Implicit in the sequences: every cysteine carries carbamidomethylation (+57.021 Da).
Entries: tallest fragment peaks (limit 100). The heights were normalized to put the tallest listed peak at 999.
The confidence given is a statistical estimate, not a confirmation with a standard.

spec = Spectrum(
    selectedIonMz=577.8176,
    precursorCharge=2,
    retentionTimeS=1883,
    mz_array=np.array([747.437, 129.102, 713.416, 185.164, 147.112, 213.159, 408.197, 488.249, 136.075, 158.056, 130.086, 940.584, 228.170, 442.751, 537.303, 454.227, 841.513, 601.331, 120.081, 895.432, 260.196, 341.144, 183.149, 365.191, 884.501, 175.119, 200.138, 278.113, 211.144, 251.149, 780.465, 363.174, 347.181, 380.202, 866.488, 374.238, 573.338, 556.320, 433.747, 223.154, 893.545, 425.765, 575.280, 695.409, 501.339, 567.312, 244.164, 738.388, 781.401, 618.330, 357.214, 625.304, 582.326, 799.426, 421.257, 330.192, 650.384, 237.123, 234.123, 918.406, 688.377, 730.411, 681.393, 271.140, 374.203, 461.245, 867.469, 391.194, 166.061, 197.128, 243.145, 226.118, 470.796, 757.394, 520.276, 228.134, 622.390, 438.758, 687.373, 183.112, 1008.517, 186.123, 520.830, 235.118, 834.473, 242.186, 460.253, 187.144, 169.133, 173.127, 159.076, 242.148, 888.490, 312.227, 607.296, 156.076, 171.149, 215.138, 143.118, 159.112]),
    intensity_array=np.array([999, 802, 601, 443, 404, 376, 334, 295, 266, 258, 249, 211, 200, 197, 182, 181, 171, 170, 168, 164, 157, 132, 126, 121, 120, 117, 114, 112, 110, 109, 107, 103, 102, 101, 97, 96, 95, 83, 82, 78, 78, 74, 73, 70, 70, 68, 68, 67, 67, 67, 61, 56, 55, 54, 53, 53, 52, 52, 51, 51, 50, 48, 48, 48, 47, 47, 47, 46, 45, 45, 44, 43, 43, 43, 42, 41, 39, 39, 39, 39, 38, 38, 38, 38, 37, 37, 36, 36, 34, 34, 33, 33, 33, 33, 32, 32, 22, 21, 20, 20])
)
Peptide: [Carbamyl]-NIHPIYNIK [0.99]
Calculated monoisotopic mass: 1153.6244 Da | Bonds covered: 8 of 8 | Precursor neutral mass: 1153.621 Da | Order taken from the database: none
Explained peaks:
147.112,y1
260.196,y2
374.238,y3
537.303,y4
650.384,y5
747.437,y6
884.501,y7
442.751,y7^2
158.056,b1
271.140,b2
408.197,b3
618.330,b5
781.401,b6
895.432,b7
1008.517,b8
129.102,y1-H2O
130.086,y1-NH3
242.186,y2-H2O
357.214,y3-NH3
520.276,y4-NH3
730.411,y6-NH3
867.469,y7-NH3
243.145,a2
380.202,a3
374.203,internal PIY
391.194,internal IYN
488.249,internal PIYN
601.331,internal PIYNI
136.075,immonium Y

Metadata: Organism of origin: Homo sapiens. Sample details: run type: fraction series; strain: HEK293; material: cells; dose: 1 mg peptide; fraction: 06. Proteins were subjected to digestion with trypsin. Peptide fragmentation: HCD.